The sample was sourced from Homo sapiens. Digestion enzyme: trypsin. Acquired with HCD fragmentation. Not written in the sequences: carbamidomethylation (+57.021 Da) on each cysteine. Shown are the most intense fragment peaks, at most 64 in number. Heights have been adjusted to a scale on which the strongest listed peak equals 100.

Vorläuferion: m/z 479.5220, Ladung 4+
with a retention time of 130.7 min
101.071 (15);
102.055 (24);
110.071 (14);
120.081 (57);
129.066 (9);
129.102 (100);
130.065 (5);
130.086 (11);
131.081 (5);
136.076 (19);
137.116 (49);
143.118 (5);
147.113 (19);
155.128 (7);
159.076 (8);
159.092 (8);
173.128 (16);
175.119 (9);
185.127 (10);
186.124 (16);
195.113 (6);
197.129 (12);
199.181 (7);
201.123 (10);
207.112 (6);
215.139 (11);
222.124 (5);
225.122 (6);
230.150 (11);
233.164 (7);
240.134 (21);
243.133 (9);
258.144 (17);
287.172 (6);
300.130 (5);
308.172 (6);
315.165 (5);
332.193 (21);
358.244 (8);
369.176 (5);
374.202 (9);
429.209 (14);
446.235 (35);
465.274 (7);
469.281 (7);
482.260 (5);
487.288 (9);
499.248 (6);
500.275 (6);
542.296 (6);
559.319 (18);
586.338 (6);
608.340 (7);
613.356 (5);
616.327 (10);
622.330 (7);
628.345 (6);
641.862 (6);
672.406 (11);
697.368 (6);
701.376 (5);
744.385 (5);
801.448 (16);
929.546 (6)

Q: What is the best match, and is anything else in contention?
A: {"TGKSIEQLEKELLNGQK": "99%"}

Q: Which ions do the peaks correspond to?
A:
147.113: y1
332.193: y3
446.235: y4
559.319: y5
672.406: y6
801.448: y7
929.546: y8
465.274: y8++
586.338: y10++
159.076: b2
287.172: b3
374.202: b4
487.288: b5
616.327: b6
744.385: b7
622.330: b11++
129.102: y1-H2O
130.086: y1-NH3
258.144: y2-NH3
315.165: y3-NH3
429.209: y4-NH3
542.296: y5-NH3
469.281: b5-H2O
131.081: a2
300.130: int. NGQ
500.275: int. LEKE
101.071: Q immonium
102.055: E immonium

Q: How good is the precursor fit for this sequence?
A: The calculated m/z comes out at 479.5178, for an error of +8.7 ppm.